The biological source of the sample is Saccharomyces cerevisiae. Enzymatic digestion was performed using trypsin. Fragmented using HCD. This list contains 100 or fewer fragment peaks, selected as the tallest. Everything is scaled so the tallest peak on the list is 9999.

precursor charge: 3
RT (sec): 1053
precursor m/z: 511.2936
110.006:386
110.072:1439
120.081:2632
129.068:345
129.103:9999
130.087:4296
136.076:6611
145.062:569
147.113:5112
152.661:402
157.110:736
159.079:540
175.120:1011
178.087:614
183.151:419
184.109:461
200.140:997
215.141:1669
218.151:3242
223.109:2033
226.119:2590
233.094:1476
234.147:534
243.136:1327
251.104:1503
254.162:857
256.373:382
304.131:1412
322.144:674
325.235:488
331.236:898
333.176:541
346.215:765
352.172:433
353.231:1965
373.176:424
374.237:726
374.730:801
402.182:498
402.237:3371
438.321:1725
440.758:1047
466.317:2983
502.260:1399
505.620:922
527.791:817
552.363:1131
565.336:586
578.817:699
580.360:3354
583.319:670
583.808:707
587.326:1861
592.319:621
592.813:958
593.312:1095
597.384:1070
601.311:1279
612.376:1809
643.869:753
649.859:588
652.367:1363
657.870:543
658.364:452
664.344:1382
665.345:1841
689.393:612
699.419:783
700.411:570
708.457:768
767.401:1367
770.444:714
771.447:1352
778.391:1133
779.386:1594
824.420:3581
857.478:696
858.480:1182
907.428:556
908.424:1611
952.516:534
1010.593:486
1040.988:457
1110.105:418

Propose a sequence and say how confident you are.
RPVLNKGDSSFIAK (confident)

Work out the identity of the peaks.
m/z 120.08: imm(F)
m/z 129.10: y1-H2O
m/z 130.09: y1-NH3
m/z 147.11: y1
m/z 200.14: y2-H2O
m/z 218.15: y2
m/z 254.16: b2
m/z 304.13: internal SSF-H2O
m/z 322.14: internal SSF
m/z 325.24: a3
m/z 331.24: y3
m/z 346.22: b6-NH3^2+
m/z 353.23: b3
m/z 374.24: b7-H2O^2+
m/z 374.73: b7-NH3^2+
m/z 438.32: a4
m/z 440.76: b8^2+
m/z 466.32: b4
m/z 505.62: precursor-NH3^3+
m/z 527.79: b10^2+
m/z 552.36: a5
m/z 565.34: y5
m/z 580.36: b5
m/z 592.32: b11-H2O^2+
m/z 592.81: b11-NH3^2+
m/z 593.31: b11-NH3^2+ 13C
m/z 652.37: y6
m/z 657.87: b12^2+
m/z 708.46: b6
m/z 767.40: y7
m/z 824.42: y8
m/z 952.52: y9

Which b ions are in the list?
b2, b3, b4, b5, b6, b8, b10 and b12.

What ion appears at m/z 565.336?
Ion y5 is the peak at m/z 565.336: the last 5 residues (SFIAK), charge 1+.